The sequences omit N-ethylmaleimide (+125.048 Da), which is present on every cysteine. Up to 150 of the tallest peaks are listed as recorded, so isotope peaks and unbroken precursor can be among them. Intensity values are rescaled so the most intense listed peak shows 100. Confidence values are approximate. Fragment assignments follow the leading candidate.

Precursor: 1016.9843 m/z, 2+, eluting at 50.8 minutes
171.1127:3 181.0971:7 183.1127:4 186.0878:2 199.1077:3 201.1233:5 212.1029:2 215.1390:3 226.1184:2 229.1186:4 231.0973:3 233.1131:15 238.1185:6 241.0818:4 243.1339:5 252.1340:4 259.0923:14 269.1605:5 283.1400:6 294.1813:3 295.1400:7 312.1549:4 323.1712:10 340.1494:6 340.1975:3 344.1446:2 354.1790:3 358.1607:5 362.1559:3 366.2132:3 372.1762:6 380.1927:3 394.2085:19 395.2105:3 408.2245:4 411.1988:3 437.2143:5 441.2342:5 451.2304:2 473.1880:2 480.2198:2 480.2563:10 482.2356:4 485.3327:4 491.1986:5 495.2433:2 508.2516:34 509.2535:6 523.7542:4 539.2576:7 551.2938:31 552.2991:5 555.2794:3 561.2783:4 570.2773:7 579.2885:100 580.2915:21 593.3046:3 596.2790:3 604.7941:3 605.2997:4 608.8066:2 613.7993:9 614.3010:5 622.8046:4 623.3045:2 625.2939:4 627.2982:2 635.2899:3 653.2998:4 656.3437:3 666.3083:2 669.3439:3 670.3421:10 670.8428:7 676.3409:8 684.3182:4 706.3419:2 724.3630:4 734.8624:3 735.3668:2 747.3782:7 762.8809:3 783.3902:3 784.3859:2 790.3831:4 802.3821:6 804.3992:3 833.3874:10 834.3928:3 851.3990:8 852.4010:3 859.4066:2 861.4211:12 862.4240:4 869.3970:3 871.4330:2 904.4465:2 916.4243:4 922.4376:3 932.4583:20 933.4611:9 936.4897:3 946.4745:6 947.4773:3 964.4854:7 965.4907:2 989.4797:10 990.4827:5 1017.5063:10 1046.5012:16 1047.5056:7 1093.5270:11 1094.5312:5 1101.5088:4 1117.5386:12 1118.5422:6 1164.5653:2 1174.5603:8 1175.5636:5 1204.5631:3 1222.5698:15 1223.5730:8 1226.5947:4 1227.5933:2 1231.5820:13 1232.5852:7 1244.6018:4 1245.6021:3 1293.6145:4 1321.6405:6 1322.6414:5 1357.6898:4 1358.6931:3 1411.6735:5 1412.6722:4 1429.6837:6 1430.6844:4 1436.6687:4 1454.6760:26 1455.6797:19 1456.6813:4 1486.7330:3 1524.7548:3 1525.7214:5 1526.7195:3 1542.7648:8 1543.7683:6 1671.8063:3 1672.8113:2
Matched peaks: b8 579.2885; b7 508.2516; a8 551.2938; y17 1454.6760; b8 isotope 580.2915; b13 932.4583; internal PPGAA 394.2085; y17 isotope 1455.6797; b15 1046.5012; y2 233.1131; internal EE 259.0923; b18 1231.5820; b16 1117.5386; b12 861.4211; b14 989.4797; a7 480.2563; internal GAPP 323.1712; b13 isotope 933.4611; b21 1542.7648; b9 676.3409; b17 1174.5603; internal PT-H2O 181.0971; b15 isotope 1047.5056; internal PTIEE 570.2773; b18 isotope 1232.5852; internal EEV-H2O 340.1494; b4 283.1400; b7 isotope 509.2535; b21 isotope 1543.7683; b16 isotope 1118.5422; internal IEE 372.1762; y7 802.3821; b20 1429.6837; a8 isotope 552.2991; internal PTIE 441.2342; b20-H2O 1411.6735; y4 491.1986; internal EEV 358.1607; b6 437.2143; y18 1525.7214; internal IE 243.1339; internal EV-CO 201.1233; b14 isotope 990.4827; b17 isotope 1175.5636; b8-H2O 561.2783; internal PPG 252.1340; y9 916.4243; b12 isotope 862.4240; internal EE-H2O 241.0818; y17 2nd isotope 1456.6813; internal EV 229.1186; b20 isotope 1430.6844; b20-H2O isotope 1412.6722; y12 1101.5088; b11 790.3831; y17-H2O 1436.6687; y18 isotope 1526.7195; internal PT-CO 171.1127; internal PGGAAG 411.1988; internal EE-CO 231.0973; b22 1671.8063; y3 362.1559; internal TI 215.1390; internal PGGAA 354.1790; internal PT 199.1077; internal PPGAA isotope 395.2105; internal PTIEEV 669.3439; b5 380.1927; b21-H2O 1524.7548; internal PGAAPG 451.2304; b22 isotope 1672.8113; y3-H2O 344.1446; b3 186.0878; y8 859.4066; internal PGG 212.1029; internal GAP 226.1184; y4-H2O 473.1880
Sequence: GGAPPGAAPGGAAGGAGGPTIEEVD
Assignment confidence: firm, 99%
Other contenders: none
Molecular formula: C85H133N25O33; Share of listed intensity explained: 67%; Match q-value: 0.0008; Precursor neutral mass: 2031.954 Da; Cleavage: one end was not made by the enzyme; Order taken from the database: G1-A3, P19-T20, V24-D25

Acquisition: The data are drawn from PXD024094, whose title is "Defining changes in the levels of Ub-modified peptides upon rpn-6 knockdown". organism=Caenorhabditis elegans. The sample: material: whole worms; genotype: wild type; time: day 5 of adulthood; extract: diGly (K-ε-GG) peptide enrichment; treatment: vector RNAi (control). The sample was digested using trypsin. Acquisition details: instrument Q Exactive HF, fragmentation HCD.